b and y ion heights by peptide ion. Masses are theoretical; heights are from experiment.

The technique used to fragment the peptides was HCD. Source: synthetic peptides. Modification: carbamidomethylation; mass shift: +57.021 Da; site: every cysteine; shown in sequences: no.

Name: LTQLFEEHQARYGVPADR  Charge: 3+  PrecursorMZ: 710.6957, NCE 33
-----
mz:175.119 int:0.71 <y1>
mz:215.139 int:0.12 <b2>
mz:343.198 int:0.17 <b3>
mz:458.236 int:0.17 <y4>
mz:502.767 int:0.05 <y9^2+>
mz:566.797 int:0.13 <y10^2+>
mz:614.326 int:0.05 <y6>
mz:635.326 int:0.37 <y11^2+>
mz:699.847 int:0.32 <y12^2+>
mz:764.369 int:0.48 <y13^2+>
mz:777.389 int:0.08 <y7>
mz:837.903 int:1.00 <y14^2+>
mz:894.445 int:0.60 <y15^2+>
mz:958.474 int:0.31 <y16^2+>
mz:998.494 int:0.04 <b8>
mz:1008.998 int:0.08 <y17^2+>
-----

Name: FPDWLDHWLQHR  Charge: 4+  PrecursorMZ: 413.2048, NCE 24
-----
mz:175.119 int:0.12 <y1>
mz:292.824 int:0.04 <y6^3+>
mz:312.178 int:0.14 <y2>
mz:360.155 int:0.05 <b3>
mz:370.204 int:0.10 <y5^2+>
mz:438.733 int:0.27 <y6^2+>
mz:440.236 int:0.17 <y3>
mz:469.230 int:0.03 <y10^3+>
mz:496.246 int:0.34 <y7^2+>
mz:501.581 int:1.00 <y11^3+>
mz:552.789 int:0.33 <y8^2+>
mz:553.320 int:0.21 <y4>
mz:645.828 int:0.55 <y9^2+>
mz:703.342 int:0.69 <y10^2+>
mz:739.400 int:0.17 <y5>
-----

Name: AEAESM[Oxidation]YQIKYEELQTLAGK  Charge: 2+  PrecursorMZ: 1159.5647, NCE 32
-----
mz:147.113 int:0.20 <y1>
mz:201.087 int:0.73 <b2>
mz:204.134 int:0.85 <y2>
mz:272.124 int:0.37 <b3>
mz:275.171 int:1.00 <y3>
mz:388.255 int:0.50 <y4>
mz:401.167 int:0.18 <b4>
mz:489.303 int:0.58 <y5>
mz:617.362 int:0.24 <y6>
mz:635.234 int:0.15 <b6>
mz:730.446 int:0.30 <y7>
mz:842.451 int:0.10 <y14^2+>
mz:859.488 int:0.19 <y8>
mz:926.356 int:0.22 <b8>
mz:988.531 int:0.32 <y9>
mz:1039.440 int:0.19 <b9>
mz:1151.594 int:0.62 <y10>
mz:1279.689 int:0.78 <y11>
mz:1392.773 int:0.41 <y12>
mz:1459.641 int:0.12 <b12>
mz:1520.832 int:0.21 <y13>
mz:1588.684 int:0.14 <b13>
mz:1683.895 int:0.12 <y14>
-----

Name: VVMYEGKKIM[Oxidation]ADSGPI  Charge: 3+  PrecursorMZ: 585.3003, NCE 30
-----
mz:132.102 int:0.03 <y1>
mz:199.144 int:0.93 <b2>
mz:229.155 int:1.00 <y2>
mz:286.176 int:0.07 <y3>
mz:330.185 int:0.35 <b3>
mz:373.208 int:0.04 <y4>
mz:488.235 int:0.02 <y5>
mz:493.248 int:0.09 <b4>
mz:566.805 int:0.03 <y11^2+>
mz:622.291 int:0.09 <b5>
mz:631.326 int:0.03 <y12^2+>
mz:691.346 int:0.09 <b12^2+>
mz:712.858 int:0.07 <y13^2+>
mz:734.862 int:0.03 <b13^2+>
mz:763.373 int:0.84 <b14^2+>
mz:778.378 int:0.28 <y14^2+>
mz:827.913 int:0.05 <y15^2+>
-----

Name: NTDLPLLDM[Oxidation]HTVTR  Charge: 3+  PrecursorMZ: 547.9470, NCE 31
-----
mz:175.119 int:0.09 <y1>
mz:216.098 int:0.26 <b2>
mz:276.167 int:0.01 <y2>
mz:331.125 int:0.13 <b3>
mz:375.235 int:0.03 <y3>
mz:380.692 int:0.06 <y6^2+>
mz:438.206 int:0.03 <y7^2+>
mz:444.209 int:0.01 <b4>
mz:476.283 int:0.07 <y4>
mz:494.748 int:0.13 <y8^2+>
mz:551.290 int:0.12 <y9^2+>
mz:599.816 int:1.00 <y10^2+>
mz:613.342 int:0.07 <y5>
mz:634.303 int:0.10 <b11^2+>
mz:656.358 int:0.13 <y11^2+>
mz:713.872 int:0.10 <y12^2+>
mz:760.377 int:0.06 <y6>
mz:764.395 int:0.03 <y13^2+>
mz:767.430 int:0.03 <b7>
mz:875.404 int:0.12 <y7>
mz:882.457 int:0.05 <b8>
mz:988.488 int:0.10 <y8>
mz:1101.572 int:0.04 <y9>
mz:1198.625 int:0.03 <y10>
-----

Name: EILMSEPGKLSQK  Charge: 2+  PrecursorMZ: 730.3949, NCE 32
-----
mz:147.113 int:0.08 <y1>
mz:243.134 int:0.73 <b2>
mz:275.171 int:0.03 <y2>
mz:356.218 int:0.42 <b3>
mz:362.203 int:0.13 <y3>
mz:379.232 int:0.06 <y7^2+>
mz:475.287 int:0.10 <y4>
mz:487.258 int:0.08 <b4>
mz:487.269 int:0.08 <y9^2+>
mz:552.790 int:0.14 <y10^2+>
mz:574.291 int:0.02 <b5>
mz:603.382 int:0.03 <y5>
mz:609.332 int:0.26 <y11^2+>
mz:657.342 int:0.01 <b12^2+>
mz:660.404 int:0.06 <y6>
mz:665.874 int:0.02 <y12^2+>
mz:703.333 int:0.01 <b6>
mz:757.457 int:1.00 <y7>
mz:886.499 int:0.12 <y8>
mz:973.531 int:0.58 <y9>
mz:1098.586 int:0.02 <b10>
mz:1104.572 int:0.36 <y10>
mz:1185.618 int:0.01 <b11>
mz:1217.656 int:0.21 <y11>
mz:1313.677 int:0.01 <b12>
-----

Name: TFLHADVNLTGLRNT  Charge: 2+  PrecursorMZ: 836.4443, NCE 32
-----
mz:249.123 int:0.38 <b2>
mz:362.207 int:0.03 <b3>
mz:390.210 int:0.06 <y3>
mz:499.266 int:0.29 <b4>
mz:503.294 int:0.02 <y4>
mz:560.315 int:0.15 <y5>
mz:570.303 int:0.19 <b5>
mz:655.844 int:0.92 <y12^2+>
mz:661.363 int:0.21 <y6>
mz:685.330 int:0.19 <b6>
mz:712.386 int:0.28 <y13^2+>
mz:719.894 int:0.03 <b13^2+>
mz:774.447 int:0.12 <y7>
mz:776.915 int:0.03 <b14^2+>
mz:784.399 int:0.09 <b7>
mz:785.920 int:0.07 <y14^2+>
mz:888.490 int:0.41 <y8>
mz:898.442 int:0.06 <b8>
mz:987.558 int:0.40 <y9>
mz:1102.585 int:0.69 <y10>
mz:1173.622 int:1.00 <y11>
mz:1310.681 int:0.41 <y12>
mz:1423.765 int:0.03 <y13>
-----

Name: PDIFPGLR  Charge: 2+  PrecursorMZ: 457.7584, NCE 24
-----
mz:175.119 int:0.04 <y1>
mz:213.087 int:0.84 <b2>
mz:221.642 int:0.02 <y4^2+>
mz:326.171 int:0.56 <b3>
mz:345.224 int:0.03 <y3>
mz:442.277 int:1.00 <y4>
mz:473.239 int:0.16 <b4>
mz:570.292 int:0.01 <b5>
mz:589.346 int:0.75 <y5>
mz:627.314 int:0.01 <b6>
mz:702.430 int:0.66 <y6>
mz:740.398 int:0.01 <b7>
mz:817.457 int:0.66 <y7>
-----

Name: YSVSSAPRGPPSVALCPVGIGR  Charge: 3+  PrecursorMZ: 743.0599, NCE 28
-----
mz:175.119 int:0.05 <y1>
mz:232.140 int:0.04 <y2>
mz:251.103 int:0.25 <b2>
mz:299.687 int:0.12 <y6^2+>
mz:345.224 int:0.02 <y3>
mz:350.171 int:0.02 <b3>
mz:379.703 int:0.16 <y7^2+>
mz:402.246 int:0.09 <y4>
mz:437.203 int:0.04 <b4>
mz:501.314 int:0.04 <y5>
mz:593.796 int:0.03 <b12^2+>
mz:595.272 int:0.02 <b6>
mz:598.367 int:0.91 <y6>
mz:643.330 int:0.07 <b13^2+>
mz:678.849 int:0.15 <b14^2+>
mz:735.391 int:0.04 <b15^2+>
mz:758.398 int:0.49 <y7>
mz:815.406 int:0.04 <b16^2+>
mz:816.954 int:0.43 <y16^2+>
mz:848.426 int:0.02 <b8>
mz:852.472 int:0.24 <y17^2+>
mz:871.482 int:0.25 <y8>
mz:895.988 int:0.47 <y18^2+>
mz:905.448 int:0.04 <b9>
mz:939.504 int:1.00 <y19^2+>
mz:942.519 int:0.16 <y9>
mz:989.039 int:0.54 <y20^2+>
mz:1032.555 int:0.25 <y21^2+>
mz:1041.587 int:0.02 <y10>
mz:1128.619 int:0.02 <y11>
mz:1186.585 int:0.05 <b12>
mz:1225.672 int:0.03 <y12>
mz:1285.654 int:0.07 <b13>
mz:1356.691 int:0.11 <b14>
mz:1379.746 int:0.02 <y14>
mz:1469.775 int:0.07 <b15>
mz:1629.805 int:0.03 <b16>
-----

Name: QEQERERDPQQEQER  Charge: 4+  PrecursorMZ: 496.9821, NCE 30
-----
mz:175.119 int:0.37 <y1>
mz:304.162 int:0.35 <y2>
mz:432.220 int:0.76 <y3>
mz:457.720 int:0.14 <y7^2+>
mz:561.256 int:0.57 <b13^3+>
mz:561.263 int:0.57 <y4>
mz:576.607 int:0.40 <y13^3+>
mz:584.771 int:1.00 <b9^2+>
mz:619.621 int:0.52 <y14^3+>
mz:648.800 int:0.38 <b10^2+>
mz:689.321 int:0.41 <y5>
mz:914.433 int:0.36 <y7>
-----

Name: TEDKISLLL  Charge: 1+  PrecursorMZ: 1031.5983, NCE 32
-----
mz:231.098 int:0.14 <b2>
mz:245.186 int:0.04 <y2>
mz:346.124 int:0.24 <b3>
mz:474.219 int:0.43 <b4>
mz:587.304 int:1.00 <b5>
mz:674.336 int:0.46 <b6>
mz:686.481 int:0.05 <y6>
mz:787.420 int:0.53 <b7>
mz:801.508 int:0.07 <y7>
mz:900.504 int:0.44 <b8>
-----

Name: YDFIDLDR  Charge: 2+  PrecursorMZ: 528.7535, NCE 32
-----
mz:175.119 int:0.29 <y1>
mz:279.098 int:0.62 <b2>
mz:290.146 int:0.05 <y2>
mz:316.174 int:0.01 <y5^2+>
mz:389.708 int:0.02 <y6^2+>
mz:403.230 int:0.40 <y3>
mz:426.166 int:0.13 <b3>
mz:518.257 int:0.95 <y4>
mz:631.341 int:0.62 <y5>
mz:778.409 int:1.00 <y6>
mz:893.436 int:0.56 <y7>
-----